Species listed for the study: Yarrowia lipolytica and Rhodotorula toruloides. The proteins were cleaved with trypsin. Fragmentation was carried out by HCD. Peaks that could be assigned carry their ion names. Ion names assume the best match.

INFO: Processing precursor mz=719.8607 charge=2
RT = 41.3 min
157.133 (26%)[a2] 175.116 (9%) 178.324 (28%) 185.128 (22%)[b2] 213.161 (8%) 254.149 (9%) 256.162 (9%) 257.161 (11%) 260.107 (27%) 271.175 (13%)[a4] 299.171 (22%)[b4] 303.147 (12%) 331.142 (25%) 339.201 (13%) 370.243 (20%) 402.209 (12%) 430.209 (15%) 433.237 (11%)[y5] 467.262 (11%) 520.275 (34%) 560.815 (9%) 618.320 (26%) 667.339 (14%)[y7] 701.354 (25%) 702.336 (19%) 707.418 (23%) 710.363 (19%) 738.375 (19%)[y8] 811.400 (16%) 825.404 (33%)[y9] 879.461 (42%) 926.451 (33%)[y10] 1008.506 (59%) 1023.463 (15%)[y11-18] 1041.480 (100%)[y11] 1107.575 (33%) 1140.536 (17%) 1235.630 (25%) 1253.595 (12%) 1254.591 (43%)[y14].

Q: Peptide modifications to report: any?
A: Modifications to report: none.

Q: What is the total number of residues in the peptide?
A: A total of 16 residues.

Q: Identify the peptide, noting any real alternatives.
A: LAGGVDTSASFGGATK
Assignment confidence: 99%